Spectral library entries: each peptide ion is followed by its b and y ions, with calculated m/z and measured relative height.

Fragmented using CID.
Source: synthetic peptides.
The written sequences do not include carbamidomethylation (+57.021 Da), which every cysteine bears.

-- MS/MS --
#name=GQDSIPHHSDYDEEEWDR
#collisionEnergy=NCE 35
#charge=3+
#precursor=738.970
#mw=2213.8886
mass/charge Intensity Annotation
301.114 20 b3
367.659 10 y5^2
388.146 20 b4
476.225 50 y3
480.220 50 b9^2
501.230 90 b5
537.734 50 b10^2
571.225 20 y8^2
605.268 70 y4
619.265 30 b11^2
672.255 10 y10^2
676.779 130 b12^2
734.310 10 y5
805.821 60 b14^2
809.314 50 y12^2
857.840 999 y13^2
863.353 70 y6
870.343 50 b15^2
872.401 10 b8
914.382 110 y14^2
957.898 250 y15^2
959.433 110 b9
978.380 70 y7
1015.412 669 y16^2
1020.896 30 b17^2
1074.460 10 b10
1141.443 40 y8
1256.470 20 y9
1343.502 30 y10
1480.561 20 y11
1481.593 20 b13

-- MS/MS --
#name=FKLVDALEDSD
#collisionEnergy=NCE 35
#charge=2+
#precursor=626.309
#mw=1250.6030
mass/charge Intensity Annotation
221.077 160 y2
276.171 100 b2
336.104 130 y3
389.255 60 b3
458.761 20 b8^2
465.146 350 y4
488.323 749 b4
516.274 170 b9^2
552.775 30 y10^2
559.790 559 b10^2
578.230 410 y5
603.350 519 b5
649.268 190 y6
674.387 360 b6
764.294 609 y7
787.471 999 b7
863.363 80 y8
916.514 559 b8
976.447 230 y9
1031.541 370 b9
1118.573 80 b10

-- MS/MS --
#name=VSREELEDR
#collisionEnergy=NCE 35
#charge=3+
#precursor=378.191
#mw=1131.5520
mass/charge Intensity Annotation
175.119 50 y1
187.108 30 b2
266.640 90 y4^2
290.146 150 y2
301.151 90 b5^2
357.693 150 b6^2
419.188 450 y3
422.214 30 b7^2
472.251 10 b4
473.733 290 y7^2
479.727 30 b8^2
517.249 999 y8^2
532.273 120 y4
601.294 100 b5
714.378 20 b6